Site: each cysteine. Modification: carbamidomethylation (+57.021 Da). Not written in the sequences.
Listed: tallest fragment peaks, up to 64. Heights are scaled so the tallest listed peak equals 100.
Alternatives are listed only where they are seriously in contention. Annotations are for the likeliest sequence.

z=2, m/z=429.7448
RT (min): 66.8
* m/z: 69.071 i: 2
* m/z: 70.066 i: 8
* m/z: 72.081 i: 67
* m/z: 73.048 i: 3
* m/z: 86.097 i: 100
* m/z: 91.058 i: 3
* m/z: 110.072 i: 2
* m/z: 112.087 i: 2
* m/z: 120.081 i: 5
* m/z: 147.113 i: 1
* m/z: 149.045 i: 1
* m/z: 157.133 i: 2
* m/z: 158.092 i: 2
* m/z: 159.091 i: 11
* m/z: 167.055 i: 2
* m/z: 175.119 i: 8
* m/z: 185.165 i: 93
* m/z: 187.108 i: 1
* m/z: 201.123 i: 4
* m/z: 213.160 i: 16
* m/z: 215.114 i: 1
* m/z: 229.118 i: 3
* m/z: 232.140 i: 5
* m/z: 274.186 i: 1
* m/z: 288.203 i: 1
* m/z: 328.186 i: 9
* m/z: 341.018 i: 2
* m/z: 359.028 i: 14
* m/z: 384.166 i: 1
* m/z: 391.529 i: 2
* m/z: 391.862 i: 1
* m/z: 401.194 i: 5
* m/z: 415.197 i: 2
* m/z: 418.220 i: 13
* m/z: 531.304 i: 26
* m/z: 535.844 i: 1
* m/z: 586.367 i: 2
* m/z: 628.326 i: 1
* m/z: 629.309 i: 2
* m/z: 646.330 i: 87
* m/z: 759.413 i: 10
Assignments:
- 175.119: y1 +R
- 232.140: y2 +G
- 418.220: y3 +W
- 531.304: y4 +L
- 646.330: y5 +D
- 759.413: y6 +I
- 213.160: b2 +VI
- 328.186: b3 +D
- 158.092: y1-NH3
- 215.114: y2-NH3
- 401.194: y3-NH3
- 628.326: y5-H2O
- 629.309: y5-NH3
- 185.165: a2
- 201.123: internal ID-CO
- 229.118: internal ID
- 415.197: internal DLW
- 72.081: imm. V
- 86.097: imm. L/I
- 112.087: imm. R-NH3
- 159.091: imm. W
Assignment: VIDLWGR (confidence 99%)
Calculated mass: 857.4759 Da
Mass error: -1.0 ppm
Intensity explained: 89%
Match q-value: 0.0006
Order taken from the database: none

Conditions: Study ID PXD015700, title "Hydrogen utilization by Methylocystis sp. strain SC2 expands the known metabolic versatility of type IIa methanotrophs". Species: Methylocystis hydrogenophila. The sample: strain: SC2; material: cells. The digestion used trypsin. Note that the instrument was Q Exactive.